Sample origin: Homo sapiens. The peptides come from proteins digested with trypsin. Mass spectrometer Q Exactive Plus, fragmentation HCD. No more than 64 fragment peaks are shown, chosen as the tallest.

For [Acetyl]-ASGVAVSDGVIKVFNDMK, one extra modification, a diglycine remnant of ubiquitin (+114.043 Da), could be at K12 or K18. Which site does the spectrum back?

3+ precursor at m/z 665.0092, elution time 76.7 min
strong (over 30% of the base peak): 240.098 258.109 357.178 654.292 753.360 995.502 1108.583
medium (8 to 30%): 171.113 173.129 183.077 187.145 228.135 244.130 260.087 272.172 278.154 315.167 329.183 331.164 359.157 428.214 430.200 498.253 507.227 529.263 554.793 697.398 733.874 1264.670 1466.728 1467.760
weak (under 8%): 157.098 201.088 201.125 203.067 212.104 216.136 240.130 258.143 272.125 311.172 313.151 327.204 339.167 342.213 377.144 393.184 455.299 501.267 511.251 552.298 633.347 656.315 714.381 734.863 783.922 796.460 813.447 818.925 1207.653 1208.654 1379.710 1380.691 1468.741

Putting the modification on K12 matches y2 at 278.154, y5 at 654.292 and y6 at 753.360; putting it on K18 does not. The location is K12: [Acetyl]-ASGVAVSDGVIK[GG]VFNDMK.

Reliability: 0.99
Fragment assignments: internal GV at 157.098, internal VA at 171.113, b2-H2O at 183.077, b2 at 201.088, internal SD at 203.067, internal GVA at 228.135, b3-H2O at 240.098, internal SGV at 244.130, b3 at 258.109, internal SDG at 260.087, internal DGV at 272.125, y2 at 278.154, internal SGVA at 315.167, internal GVAV at 327.204, a4 at 329.183, b4-H2O at 339.167, internal K[GG]V at 342.213, b4 at 357.178, internal VSDG at 359.157, internal FND at 377.144, y3 at 393.184, b5 at 428.214, internal VIK[GG] at 455.299, y7²⁺ at 498.253, y4 at 507.227, y8²⁺ at 554.793, y5 at 654.292, y12²⁺ at 733.874, y6 at 753.360, y14²⁺ at 818.925, y7 at 995.502, y8 at 1108.583, y9 at 1207.653, y9 iso1 at 1208.654, y10 at 1264.670, y11 at 1379.710, y12 at 1466.728